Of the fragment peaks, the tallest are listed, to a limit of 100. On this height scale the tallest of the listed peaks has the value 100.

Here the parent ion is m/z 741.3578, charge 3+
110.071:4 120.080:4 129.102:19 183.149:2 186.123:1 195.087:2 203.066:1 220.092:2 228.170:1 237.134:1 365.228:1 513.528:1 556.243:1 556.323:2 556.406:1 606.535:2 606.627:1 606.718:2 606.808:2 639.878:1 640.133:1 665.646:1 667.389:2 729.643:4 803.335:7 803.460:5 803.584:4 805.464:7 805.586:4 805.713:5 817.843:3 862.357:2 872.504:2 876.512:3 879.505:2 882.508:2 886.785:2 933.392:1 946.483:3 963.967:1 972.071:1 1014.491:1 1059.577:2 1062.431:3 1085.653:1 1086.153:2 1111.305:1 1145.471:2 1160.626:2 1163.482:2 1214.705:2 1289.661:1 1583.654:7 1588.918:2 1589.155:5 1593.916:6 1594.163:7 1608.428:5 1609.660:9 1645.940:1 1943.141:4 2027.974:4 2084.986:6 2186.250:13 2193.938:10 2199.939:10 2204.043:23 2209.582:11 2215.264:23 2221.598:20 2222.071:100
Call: HGTHEYHAETIKNVREATE
How sure: 0.90
Also possible: -
PTMs: none | Chemical formula: C94H144N30O33 | Calculated monoisotopic mass: 2221.0512 Da | Precursor error: +0.2 ppm | Cleavages seen: 8 of 18 | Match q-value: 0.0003 | Residues whose order the peaks leave open: H4-H7, K12-E19
Annotated peaks: y8 at 946.483, y9 at 1059.577, y10 at 1160.626, y11 at 1289.661, y16++ at 963.967, y17 at 2027.974, y17++ at 1014.491, y18 at 2084.986, b2 at 195.087, b7 at 862.357, b8 at 933.392, b9 at 1062.431, b10 at 1163.482, b10-H2O at 1145.471, H immonium at 110.071

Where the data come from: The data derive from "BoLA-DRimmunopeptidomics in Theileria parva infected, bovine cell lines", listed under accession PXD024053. Taxonomy: Bos taurus. No digest: the peptides were measured without adding a protease.